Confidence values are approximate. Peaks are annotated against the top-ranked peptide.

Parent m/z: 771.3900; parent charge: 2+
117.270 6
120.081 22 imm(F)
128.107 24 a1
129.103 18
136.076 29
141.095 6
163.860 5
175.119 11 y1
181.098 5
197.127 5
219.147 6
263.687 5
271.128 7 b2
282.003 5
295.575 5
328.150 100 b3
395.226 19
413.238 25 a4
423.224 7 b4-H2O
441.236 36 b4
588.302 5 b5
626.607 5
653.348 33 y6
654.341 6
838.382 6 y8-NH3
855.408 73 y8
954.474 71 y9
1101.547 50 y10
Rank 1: (+42.01)-LDGLFVSDLNGGHR
Confidence: probable
Mods: acetylation on the N-terminus; Theoretical neutral mass: 1540.7634 Da; Intensity explained: 79%; From protein: Low-density lipoprotein receptor-related protein 2 (LRP2, P98164); Observed mass: 1540.765 Da; Order not fixed by the main ion series: L1-D2, S7-D8, L9-H13

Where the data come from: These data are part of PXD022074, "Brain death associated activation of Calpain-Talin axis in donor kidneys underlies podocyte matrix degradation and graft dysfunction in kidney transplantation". The sample was sourced from Homo sapiens. Recorded for this sample: run type: fraction series; material: kidney cortex biopsy, pooled; fraction: gel slice 01. The enzyme used for digestion was trypsin. Instrument of acquisition: Q Exactive HF.